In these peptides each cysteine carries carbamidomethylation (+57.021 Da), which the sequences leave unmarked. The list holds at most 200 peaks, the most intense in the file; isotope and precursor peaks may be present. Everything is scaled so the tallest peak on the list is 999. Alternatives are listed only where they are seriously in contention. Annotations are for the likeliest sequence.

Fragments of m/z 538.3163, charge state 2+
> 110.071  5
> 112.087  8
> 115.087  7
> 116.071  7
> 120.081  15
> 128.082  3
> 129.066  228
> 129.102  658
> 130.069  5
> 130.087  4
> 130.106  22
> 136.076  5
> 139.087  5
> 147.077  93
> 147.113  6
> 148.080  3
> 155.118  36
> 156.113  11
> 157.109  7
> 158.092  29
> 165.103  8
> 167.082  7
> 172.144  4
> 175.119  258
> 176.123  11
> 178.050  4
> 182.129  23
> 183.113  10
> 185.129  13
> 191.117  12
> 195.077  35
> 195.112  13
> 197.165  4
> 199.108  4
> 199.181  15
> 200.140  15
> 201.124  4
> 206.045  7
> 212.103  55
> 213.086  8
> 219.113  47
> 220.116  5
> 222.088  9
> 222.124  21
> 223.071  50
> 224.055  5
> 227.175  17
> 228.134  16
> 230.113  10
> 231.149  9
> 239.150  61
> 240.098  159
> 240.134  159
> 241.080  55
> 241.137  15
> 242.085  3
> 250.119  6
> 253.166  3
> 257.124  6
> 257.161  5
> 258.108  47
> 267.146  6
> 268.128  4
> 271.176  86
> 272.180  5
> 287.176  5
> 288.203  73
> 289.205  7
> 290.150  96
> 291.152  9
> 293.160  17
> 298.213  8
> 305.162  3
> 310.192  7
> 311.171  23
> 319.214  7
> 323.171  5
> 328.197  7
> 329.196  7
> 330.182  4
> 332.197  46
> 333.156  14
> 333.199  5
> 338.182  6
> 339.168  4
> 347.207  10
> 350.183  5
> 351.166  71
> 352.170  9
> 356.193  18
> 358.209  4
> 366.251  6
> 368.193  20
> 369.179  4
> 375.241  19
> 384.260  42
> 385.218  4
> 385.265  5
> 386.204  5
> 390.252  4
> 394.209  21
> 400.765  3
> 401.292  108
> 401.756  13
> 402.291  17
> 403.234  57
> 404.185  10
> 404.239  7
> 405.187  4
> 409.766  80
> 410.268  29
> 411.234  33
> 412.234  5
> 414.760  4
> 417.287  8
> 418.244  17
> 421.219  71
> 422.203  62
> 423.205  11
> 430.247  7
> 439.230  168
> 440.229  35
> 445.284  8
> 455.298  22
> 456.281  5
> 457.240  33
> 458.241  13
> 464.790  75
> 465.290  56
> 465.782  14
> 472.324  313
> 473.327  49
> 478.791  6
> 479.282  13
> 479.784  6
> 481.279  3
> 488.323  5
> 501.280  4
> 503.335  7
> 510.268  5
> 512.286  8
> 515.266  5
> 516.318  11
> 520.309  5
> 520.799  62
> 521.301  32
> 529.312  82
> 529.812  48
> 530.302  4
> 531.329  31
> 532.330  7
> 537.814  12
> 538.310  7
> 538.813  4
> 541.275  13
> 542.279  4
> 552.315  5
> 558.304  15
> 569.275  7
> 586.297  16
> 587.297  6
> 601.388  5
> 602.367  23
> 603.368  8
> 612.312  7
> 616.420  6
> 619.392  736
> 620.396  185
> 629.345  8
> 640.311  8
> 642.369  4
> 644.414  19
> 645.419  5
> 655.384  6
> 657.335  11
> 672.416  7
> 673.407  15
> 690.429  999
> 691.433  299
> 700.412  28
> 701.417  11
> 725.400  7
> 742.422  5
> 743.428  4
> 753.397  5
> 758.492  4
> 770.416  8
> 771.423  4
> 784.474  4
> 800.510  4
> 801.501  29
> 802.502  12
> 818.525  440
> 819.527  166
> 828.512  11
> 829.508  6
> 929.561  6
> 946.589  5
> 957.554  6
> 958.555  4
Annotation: {"112.087": "immonium R-NH3", "120.081": "immonium F", "157.109": "y1-H2O", "158.092": "y1-NH3", "172.144": "internal KA-CO", "175.119": "y1", "176.123": "y1 iso1", "185.129": "internal AL", "191.117": "internal AF-CO", "199.181": "internal LI-CO", "200.140": "internal KA", "219.113": "internal AF", "220.116": "internal AF iso1", "227.175": "internal LI", "230.113": "a2", "240.098": "b2-H2O", "241.080": "b2-NH3", "242.085": "b2-NH3 iso1", "257.161": "internal QK", "258.108": "b2", "271.176": "y2-NH3", "272.180": "y2-NH3 iso1", "288.203": "y2", "289.205": "y2 iso1", "290.150": "internal AFA", "291.152": "internal AFA iso1", "298.213": "internal ALI", "328.197": "internal QKA", "332.197": "internal FAL", "333.199": "internal FAL iso1", "347.207": "internal KAF", "358.209": "a3", "368.193": "b3-H2O", "369.179": "b3-NH3", "384.260": "y3-NH3", "385.265": "y3-NH3 iso1", "386.204": "b3", "403.234": "internal AFAL", "404.239": "internal AFAL iso1", "409.766": "y7++", "410.268": "y7++ iso1", "418.244": "internal KAFA", "439.230": "b4-H2O", "440.229": "b4-H2O iso1", "445.284": "internal FALI", "455.298": "y4-NH3", "457.240": "b4", "458.241": "b4 iso1", "472.324": "y4", "473.327": "y4 iso1", "529.312": "p-H2O++", "529.812": "p-H2O++ iso1", "586.297": "b5-H2O", "587.297": "b5-H2O iso1", "602.367": "y5-NH3", "603.368": "y5-NH3 iso1", "619.392": "y5", "620.396": "y5 iso1", "657.335": "b6-H2O", "673.407": "y6-NH3", "690.429": "y6", "691.433": "y6 iso1", "770.416": "b7-H2O", "771.423": "b7-H2O iso1", "801.501": "y7-NH3", "802.502": "y7-NH3 iso1", "818.525": "y7", "819.527": "y7 iso1", "929.561": "y8-NH3", "946.589": "y8"}
Ranking:
1. EQKAFALIR (confident, 99%)
Formula: C49H82N14O13
Theoretical neutral mass: 1074.6186 Da
Precursor error: -0.5 ppm
Neutral mass: 1074.618 Da
Order not shown by the fragments: A6-L7

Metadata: Conditions of this sample: run type: standard. Spectra were acquired by HCD fragmentation. Origin: chemical peptide synthesis.